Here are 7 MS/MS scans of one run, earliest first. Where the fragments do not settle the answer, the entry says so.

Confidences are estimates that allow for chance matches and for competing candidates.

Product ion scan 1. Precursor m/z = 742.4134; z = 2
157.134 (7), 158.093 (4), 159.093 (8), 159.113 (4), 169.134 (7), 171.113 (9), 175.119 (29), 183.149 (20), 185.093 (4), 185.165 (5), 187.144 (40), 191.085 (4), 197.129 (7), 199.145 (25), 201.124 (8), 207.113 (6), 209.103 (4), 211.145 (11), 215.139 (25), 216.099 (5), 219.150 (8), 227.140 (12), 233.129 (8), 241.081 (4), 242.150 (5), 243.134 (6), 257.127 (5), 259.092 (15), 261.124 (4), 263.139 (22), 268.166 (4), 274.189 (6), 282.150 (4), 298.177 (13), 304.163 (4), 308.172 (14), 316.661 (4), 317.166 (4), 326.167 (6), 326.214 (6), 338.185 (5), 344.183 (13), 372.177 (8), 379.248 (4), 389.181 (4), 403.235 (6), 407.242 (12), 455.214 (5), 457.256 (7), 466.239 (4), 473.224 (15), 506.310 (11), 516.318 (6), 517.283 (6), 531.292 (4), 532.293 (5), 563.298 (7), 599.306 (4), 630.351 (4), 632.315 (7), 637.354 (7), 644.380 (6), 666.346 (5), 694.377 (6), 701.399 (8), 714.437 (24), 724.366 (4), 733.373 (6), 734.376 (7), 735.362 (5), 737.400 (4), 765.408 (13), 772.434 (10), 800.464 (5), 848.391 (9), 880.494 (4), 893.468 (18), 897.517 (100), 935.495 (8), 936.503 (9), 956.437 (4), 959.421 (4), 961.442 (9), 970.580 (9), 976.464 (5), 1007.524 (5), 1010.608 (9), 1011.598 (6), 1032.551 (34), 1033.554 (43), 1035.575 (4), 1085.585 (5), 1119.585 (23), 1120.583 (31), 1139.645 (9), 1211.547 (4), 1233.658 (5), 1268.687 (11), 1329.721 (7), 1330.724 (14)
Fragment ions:
y1+: 175.119
y2+: 274.189
y3+: 403.235
y4+: 531.292
y6+: 701.399
y7+: 800.464
y8+: 897.517
y9+: 1010.608
y10+: 1139.645
y11+: 1268.687
b2+: 215.139
b3+: 344.183
b4+: 473.224
y1-NH3+: 158.093
y8-NH3+: 880.494
b2-H2O+: 197.129
b3-H2O+: 326.167
b4-H2O+: 455.214
a2+: 187.144
int PVA: 268.166
int LEE: 372.177
y4+ 13C: 532.293
Candidate: TLEELPVAVQEVR with an M+1 precursor (confidence 99%)

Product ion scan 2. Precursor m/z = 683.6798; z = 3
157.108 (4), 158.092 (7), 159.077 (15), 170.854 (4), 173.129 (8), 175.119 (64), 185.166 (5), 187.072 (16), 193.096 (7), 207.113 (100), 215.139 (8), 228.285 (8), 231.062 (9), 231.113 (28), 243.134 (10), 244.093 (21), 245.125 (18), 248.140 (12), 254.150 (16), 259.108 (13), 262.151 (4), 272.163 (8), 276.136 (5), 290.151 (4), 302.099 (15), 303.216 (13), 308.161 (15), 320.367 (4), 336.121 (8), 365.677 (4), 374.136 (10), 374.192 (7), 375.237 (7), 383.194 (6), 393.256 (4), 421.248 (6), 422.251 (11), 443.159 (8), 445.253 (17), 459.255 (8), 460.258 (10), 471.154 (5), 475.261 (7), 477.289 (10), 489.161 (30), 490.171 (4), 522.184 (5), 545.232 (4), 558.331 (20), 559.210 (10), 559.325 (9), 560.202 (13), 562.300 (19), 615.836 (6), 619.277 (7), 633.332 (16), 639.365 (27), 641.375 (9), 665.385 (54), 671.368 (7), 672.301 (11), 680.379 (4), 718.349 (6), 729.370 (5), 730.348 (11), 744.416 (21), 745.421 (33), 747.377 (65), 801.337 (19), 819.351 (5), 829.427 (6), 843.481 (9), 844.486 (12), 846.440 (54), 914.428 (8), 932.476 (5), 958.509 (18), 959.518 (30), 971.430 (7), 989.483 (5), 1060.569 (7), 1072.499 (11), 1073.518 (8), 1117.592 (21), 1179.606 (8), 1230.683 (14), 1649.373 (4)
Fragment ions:
y2+: 303.216
y4+: 475.261
y5+: 562.300
y6+: 633.332
y7+: 747.377
y7++: 374.192
y8+: 846.440
y9+: 959.518
y10+: 1060.569
y11+: 1117.592
y12+: 1230.683
y12++: 615.836
y13++: 680.379
b7+: 819.351
y6-H2O++: 308.161
y7-H2O+: 729.370
y7-NH3+: 730.348
y7-NH3++: 365.677
y8-NH3+: 829.427
y13-H2O++: 671.368
b2-H2O+: 259.108
b3-NH3+: 374.136
b4-NH3+: 489.161
b5-H2O+: 559.210
b5-NH3+: 560.202
b6-H2O+: 672.301
b7-H2O+: 801.337
b8-H2O+: 914.428
b9-H2O+: 971.430
b10-H2O+: 1072.499
int LGT-H2O: 254.150
int LGT: 272.163
Candidate: EFNDALELGTIVNASGDRK (confidence 75%) or something unlisted (confidence 25%)

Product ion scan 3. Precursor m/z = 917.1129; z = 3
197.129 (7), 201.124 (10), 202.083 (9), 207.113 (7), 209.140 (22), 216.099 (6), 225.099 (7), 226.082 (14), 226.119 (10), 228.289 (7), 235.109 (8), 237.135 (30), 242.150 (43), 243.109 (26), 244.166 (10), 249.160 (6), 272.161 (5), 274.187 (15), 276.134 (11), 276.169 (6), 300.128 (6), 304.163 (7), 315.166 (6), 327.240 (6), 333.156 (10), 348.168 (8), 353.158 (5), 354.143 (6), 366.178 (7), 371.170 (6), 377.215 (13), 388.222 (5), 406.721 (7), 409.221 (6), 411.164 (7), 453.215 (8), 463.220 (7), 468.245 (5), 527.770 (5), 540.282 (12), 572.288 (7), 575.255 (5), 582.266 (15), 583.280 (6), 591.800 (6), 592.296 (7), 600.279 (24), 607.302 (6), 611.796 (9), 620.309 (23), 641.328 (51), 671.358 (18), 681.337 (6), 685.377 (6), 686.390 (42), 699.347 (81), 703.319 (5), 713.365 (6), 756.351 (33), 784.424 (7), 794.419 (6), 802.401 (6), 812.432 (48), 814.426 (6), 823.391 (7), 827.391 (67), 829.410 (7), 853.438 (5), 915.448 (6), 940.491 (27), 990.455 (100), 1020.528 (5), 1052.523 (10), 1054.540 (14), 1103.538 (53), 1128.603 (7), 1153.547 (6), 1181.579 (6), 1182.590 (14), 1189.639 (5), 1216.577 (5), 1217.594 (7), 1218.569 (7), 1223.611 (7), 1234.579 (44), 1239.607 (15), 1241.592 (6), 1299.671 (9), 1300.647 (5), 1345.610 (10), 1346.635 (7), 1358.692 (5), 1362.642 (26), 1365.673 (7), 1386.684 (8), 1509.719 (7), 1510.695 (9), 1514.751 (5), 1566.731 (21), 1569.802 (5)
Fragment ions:
y2+: 276.169
y3+: 377.215
y4+: 540.282
y5+: 641.328
y6+: 756.351
y7+: 827.391
y8+: 990.455
y9+: 1103.538
y10+: 1234.579
y11+: 1362.642
y12+: 1509.719
y13+: 1566.731
b2+: 237.135
b3+: 366.178
b4+: 453.215
b5+: 600.279
b6+: 699.347
b7+: 812.432
b7++: 406.721
b8+: 940.491
b9+: 1054.540
b9++: 527.770
b10+: 1182.590
b10++: 591.800
b11+: 1239.607
b11++: 620.309
b12+: 1386.684
b13+: 1514.751
b14++: 823.391
y10-H2O+: 1216.577
y11-NH3+: 1345.610
b3-H2O+: 348.168
b5-H2O+: 582.266
b6-H2O+: 681.337
b7-H2O+: 794.419
b10-NH3++: 583.280
b11-NH3++: 611.796
a2+: 209.140
a5+: 572.288
a12+: 1358.692
int SF-CO: 207.113
int SF: 235.109
int IQ: 242.150
int QN: 243.109
int FQ: 276.134
int QGF: 333.156
int QNQ: 371.170
int VESF: 463.220
b10++ 13C: 592.296
Candidate: HVESFVIQNQGFQMLYADTYTTR with an M+1 precursor (confidence 99%)

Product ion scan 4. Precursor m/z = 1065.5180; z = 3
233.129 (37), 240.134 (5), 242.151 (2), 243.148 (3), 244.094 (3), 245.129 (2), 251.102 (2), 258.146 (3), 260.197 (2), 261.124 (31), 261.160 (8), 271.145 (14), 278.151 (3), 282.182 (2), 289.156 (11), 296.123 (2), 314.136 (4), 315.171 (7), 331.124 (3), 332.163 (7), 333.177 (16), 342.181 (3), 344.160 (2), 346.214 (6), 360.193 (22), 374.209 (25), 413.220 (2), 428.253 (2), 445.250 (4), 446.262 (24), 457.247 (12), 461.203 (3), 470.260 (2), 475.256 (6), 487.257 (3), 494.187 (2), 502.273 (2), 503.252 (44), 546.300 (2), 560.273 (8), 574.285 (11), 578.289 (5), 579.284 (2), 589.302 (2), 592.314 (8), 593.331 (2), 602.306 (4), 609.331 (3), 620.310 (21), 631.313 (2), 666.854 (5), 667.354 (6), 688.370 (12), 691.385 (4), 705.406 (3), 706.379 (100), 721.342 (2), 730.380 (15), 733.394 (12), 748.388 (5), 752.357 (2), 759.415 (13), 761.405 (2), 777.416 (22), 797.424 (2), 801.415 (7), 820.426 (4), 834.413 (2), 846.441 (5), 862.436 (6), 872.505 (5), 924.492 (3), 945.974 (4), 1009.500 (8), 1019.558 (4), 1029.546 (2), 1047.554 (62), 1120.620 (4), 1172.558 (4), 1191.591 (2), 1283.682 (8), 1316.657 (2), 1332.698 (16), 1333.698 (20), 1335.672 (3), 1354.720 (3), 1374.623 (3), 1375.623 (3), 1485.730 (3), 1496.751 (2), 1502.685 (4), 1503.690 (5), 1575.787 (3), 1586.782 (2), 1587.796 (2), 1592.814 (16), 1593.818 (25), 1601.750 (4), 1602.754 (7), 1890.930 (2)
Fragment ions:
y2+: 260.197
y6+: 759.415
y7+: 872.505
y8+: 1019.558
y9+: 1120.620
y11+: 1332.698
y11++: 666.854
y12++: 748.388
y13+: 1592.814
b2+: 258.146
b4+: 502.273
b5+: 589.302
b6+: 688.370
b8+: 846.441
b9+: 1009.500
b10+: 1172.558
b12+: 1374.623
b13+: 1502.685
b14+: 1601.750
y13-NH3+: 1575.787
b2-H2O+: 240.134
y11++ 13C: 667.354
y11+ 13C: 1333.698
b12+ 13C: 1375.623
b13+ 13C: 1503.690
y13+ 13C: 1593.818
b14+ 13C: 1602.754
Candidate: KEPFSVSAYYSDQVPYPDTFIGQWQIK with an M+1 precursor (confidence 75%) or KEPFSVSAYYSDQ(+0.98)VPYPDTFIGQWQIK (confidence 15%)
The 1 Da shift has two readings: isotope or deamidation.

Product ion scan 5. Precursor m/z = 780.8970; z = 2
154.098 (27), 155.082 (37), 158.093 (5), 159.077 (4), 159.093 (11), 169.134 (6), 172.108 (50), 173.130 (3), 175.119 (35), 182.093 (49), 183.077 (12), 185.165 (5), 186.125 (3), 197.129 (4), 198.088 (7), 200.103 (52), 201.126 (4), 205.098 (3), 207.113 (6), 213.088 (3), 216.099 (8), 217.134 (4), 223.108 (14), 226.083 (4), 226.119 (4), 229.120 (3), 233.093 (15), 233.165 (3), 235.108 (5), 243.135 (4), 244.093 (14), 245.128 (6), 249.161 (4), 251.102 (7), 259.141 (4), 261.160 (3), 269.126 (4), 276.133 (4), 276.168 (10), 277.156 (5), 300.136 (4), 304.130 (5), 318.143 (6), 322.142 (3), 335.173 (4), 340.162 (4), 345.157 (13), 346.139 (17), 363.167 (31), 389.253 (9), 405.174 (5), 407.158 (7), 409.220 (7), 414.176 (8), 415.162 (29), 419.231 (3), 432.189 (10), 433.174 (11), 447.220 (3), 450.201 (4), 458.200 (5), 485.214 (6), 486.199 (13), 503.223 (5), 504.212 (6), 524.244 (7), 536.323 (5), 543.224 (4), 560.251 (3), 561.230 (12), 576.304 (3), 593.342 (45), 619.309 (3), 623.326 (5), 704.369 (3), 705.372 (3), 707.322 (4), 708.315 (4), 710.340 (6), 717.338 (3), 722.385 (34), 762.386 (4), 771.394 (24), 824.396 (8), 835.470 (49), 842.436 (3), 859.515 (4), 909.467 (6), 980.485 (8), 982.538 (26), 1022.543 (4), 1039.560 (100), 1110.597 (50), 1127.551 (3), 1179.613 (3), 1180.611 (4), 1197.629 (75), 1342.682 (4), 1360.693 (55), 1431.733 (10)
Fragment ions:
y1+: 175.119
y2+: 276.168
y3+: 389.253
y4+: 536.323
y5+: 593.342
y6+: 722.385
y7+: 835.470
y8+: 982.538
y9+: 1039.560
y10+: 1110.597
y11+: 1197.629
y12+: 1360.693
y13+: 1431.733
b2+: 200.103
b3+: 363.167
b4+: 450.201
y1-NH3+: 158.093
y2-NH3+: 259.141
y6-H2O+: 704.369
y9-NH3+: 1022.543
y11-H2O+: 1179.613
y11-NH3+: 1180.611
y12-H2O+: 1342.682
b2-H2O+: 182.093
b2-NH3+: 183.077
b3-H2O+: 345.157
b3-NH3+: 346.139
b4-H2O+: 432.189
b4-NH3+: 433.174
b5-H2O+: 503.223
b5-NH3+: 504.212
b6-H2O+: 560.251
b6-NH3+: 561.230
b7-H2O+: 707.322
a2+: 172.108
a3+: 335.173
parent-H2O++: 771.394
int SA: 159.077
int SAG-H2O: 198.088
int GF: 205.098
int AY-CO: 207.113
int SAG: 216.099
int YS-CO: 223.108
int YS-H2O: 233.093
int FL-CO: 233.165
int AY: 235.108
int LE: 243.135
int YS: 251.102
int FL: 261.160
int AGF: 276.133
int AYS-H2O: 304.130
int AYS: 322.142
int GFLT: 419.231
y6-H2O+ 13C: 705.372
Candidate: QAYSAGFLEGFLTR with an M+1 precursor (confidence 99%)

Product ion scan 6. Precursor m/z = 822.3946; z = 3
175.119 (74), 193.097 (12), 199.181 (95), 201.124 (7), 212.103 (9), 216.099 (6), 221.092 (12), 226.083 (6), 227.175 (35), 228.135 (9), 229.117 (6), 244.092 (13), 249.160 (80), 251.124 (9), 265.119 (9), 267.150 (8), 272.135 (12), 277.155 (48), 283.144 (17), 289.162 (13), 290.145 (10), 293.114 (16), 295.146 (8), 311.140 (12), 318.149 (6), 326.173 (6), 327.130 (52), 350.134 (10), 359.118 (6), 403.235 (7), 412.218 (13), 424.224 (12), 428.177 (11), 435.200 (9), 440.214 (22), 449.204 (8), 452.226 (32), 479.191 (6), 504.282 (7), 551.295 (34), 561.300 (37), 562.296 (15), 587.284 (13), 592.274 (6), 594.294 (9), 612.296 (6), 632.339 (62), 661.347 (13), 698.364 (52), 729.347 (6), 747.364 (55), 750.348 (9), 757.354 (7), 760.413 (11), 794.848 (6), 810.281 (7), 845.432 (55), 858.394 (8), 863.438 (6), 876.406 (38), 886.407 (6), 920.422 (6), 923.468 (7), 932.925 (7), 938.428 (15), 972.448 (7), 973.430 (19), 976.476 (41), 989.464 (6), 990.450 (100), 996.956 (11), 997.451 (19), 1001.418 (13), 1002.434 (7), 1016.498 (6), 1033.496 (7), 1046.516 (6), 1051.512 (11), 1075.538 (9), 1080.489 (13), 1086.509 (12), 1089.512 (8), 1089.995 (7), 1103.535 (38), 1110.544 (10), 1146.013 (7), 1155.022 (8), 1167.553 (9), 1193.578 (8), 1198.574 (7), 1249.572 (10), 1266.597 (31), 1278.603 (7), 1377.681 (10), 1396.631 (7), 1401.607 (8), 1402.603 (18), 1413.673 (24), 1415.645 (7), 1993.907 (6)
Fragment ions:
y1+: 175.119
y2+: 290.145
y4+: 504.282
y5+: 561.300
y6+: 632.339
y7+: 747.364
y8+: 876.406
y9+: 990.450
y10+: 1103.535
y11+: 1266.597
y12+: 1413.673
b2+: 277.155
b3+: 424.224
b8+: 938.428
b9+: 1051.512
b10+: 1198.574
y2-H2O+: 272.135
y7-H2O+: 729.347
y8-H2O+: 858.394
y9-H2O+: 972.448
y9-NH3+: 973.430
y10-NH3+: 1086.509
y11-NH3+: 1249.572
y12-NH3+: 1396.631
b5-H2O+: 594.294
b8-H2O+: 920.422
b9-H2O+: 1033.496
a2+: 249.160
int DI-CO: 201.124
int PN: 212.103
int NE-CO: 216.099
int NE-H2O: 226.083
int IN: 228.135
int DI: 229.117
int NE: 244.092
int YF-CO: 283.144
int YF: 311.140
int PND: 327.130
int NED: 359.118
int TPND: 428.177
int PNDI: 440.214
int PNDIF: 587.284
int PNDIFY: 750.348
Candidate: LYFSTPNDIFYINEDAGTLDR with an M+1 precursor (confidence 99%)

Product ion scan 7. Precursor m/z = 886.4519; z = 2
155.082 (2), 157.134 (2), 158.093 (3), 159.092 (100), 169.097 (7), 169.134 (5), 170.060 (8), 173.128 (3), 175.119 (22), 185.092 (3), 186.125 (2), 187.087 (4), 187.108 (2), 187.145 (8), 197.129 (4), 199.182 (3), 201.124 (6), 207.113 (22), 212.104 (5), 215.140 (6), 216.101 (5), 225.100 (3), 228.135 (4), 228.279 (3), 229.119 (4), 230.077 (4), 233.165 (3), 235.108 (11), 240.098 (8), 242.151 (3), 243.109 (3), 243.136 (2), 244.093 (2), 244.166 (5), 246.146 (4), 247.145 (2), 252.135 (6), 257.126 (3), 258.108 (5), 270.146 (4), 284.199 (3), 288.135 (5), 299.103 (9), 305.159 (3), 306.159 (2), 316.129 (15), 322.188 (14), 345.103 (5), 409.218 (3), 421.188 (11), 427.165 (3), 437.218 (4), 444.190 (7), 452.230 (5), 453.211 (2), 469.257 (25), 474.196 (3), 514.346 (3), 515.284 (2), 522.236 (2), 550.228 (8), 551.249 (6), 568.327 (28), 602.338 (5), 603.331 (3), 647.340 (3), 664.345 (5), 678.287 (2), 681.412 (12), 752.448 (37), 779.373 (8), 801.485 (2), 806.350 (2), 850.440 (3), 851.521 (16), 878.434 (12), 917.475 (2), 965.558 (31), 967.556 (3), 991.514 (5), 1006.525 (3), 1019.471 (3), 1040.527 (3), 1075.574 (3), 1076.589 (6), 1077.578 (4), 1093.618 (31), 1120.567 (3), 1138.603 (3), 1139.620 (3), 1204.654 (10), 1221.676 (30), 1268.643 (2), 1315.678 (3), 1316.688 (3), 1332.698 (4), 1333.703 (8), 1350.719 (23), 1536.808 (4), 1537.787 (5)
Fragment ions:
y1+: 175.119
y2+: 322.188
y3+: 469.257
y4+: 568.327
y5+: 681.412
y6+: 752.448
y7+: 851.521
y8+: 965.558
y9+: 1093.618
y10+: 1221.676
y11+: 1350.719
y12+: 1536.808
b2+: 235.108
b3+: 421.188
b4+: 550.228
b5+: 678.287
b6+: 806.350
b8+: 1019.471
y1-NH3+: 158.093
y2-NH3+: 305.159
y3-NH3+: 452.230
y9-NH3+: 1076.589
y10-NH3+: 1204.654
y11-H2O+: 1332.698
y11-NH3+: 1333.703
a2+: 207.113
a4+: 522.236
int EQ-H2O: 240.098
int QN: 243.109
int VF: 247.145
int QQ: 257.126
int EQ: 258.108
int VAI: 284.199
int WE-CO: 288.135
int WE: 316.129
int WEQ: 444.190
immonium W: 159.092
Candidate: SFWEQQNVAIVFFR with an M+1 precursor (confidence 99%)

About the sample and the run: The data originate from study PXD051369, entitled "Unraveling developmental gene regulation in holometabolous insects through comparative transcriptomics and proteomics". The sample comes from Bombyx mori. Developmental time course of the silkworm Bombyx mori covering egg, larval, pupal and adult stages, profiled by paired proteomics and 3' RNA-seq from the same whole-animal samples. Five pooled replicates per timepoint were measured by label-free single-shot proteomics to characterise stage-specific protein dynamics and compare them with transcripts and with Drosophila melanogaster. Experimental condition: material: whole animal; time: egg, freshly laid (white); stage: egg. For digestion, trypsin was used. The spectra come from Orbitrap Exploris 480, and fragmentation was by HCD.